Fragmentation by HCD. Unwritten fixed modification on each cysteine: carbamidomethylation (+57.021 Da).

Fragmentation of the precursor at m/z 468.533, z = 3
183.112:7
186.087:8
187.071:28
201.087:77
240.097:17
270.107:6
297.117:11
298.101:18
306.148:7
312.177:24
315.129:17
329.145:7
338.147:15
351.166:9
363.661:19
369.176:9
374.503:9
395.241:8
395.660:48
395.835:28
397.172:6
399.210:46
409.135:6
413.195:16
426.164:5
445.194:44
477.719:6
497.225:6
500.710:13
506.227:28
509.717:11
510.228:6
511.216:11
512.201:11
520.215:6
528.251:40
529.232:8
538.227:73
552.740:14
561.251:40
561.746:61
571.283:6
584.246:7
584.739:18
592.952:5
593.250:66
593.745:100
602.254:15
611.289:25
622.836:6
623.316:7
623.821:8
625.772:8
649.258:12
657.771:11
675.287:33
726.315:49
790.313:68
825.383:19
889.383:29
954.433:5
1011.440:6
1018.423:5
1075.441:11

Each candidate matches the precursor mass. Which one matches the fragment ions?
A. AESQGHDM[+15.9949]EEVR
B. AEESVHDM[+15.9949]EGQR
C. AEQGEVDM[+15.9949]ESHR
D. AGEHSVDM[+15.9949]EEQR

C, sequence AEQGEVDM[+15.9949]ESHR. Series b and y, matched ions: 2 for A, 2 for B, 16 for C and 0 for D.

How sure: almost certain, 99%
What each peak is: 186.087: internal QG | 187.071: internal GE | 201.087: b2+ | 297.117: internal EQG-H2O | 306.148: y5-CH4SO++ | 312.177: y2+ | 315.129: internal EQG | 329.145: b3+ | 338.147: y5++ | 363.661: y6-CH4SO++ | 395.660: y6++ | 399.210: y3+ | 413.195: y7-CH4SO++ | 445.194: y7++ | 477.719: y8-CH4SO++ | 500.710: y8-H2O++ | 506.227: y9-CH4SO++ | 509.717: y8++ | 528.251: y4+ | 538.227: y9++ | 593.250: y10-H2O++ | 593.745: y10-NH3++ | 602.254: y10++ | 611.289: y5-CH4SO+ | 657.771: y11-H2O++ | 675.287: y5+ | 726.315: y6-CH4SO+ | 790.313: y6+ | 825.383: y7-CH4SO+ | 889.383: y7+ | 1011.440: y9-CH4SO+ | 1018.423: y8+ | 1075.441: y9+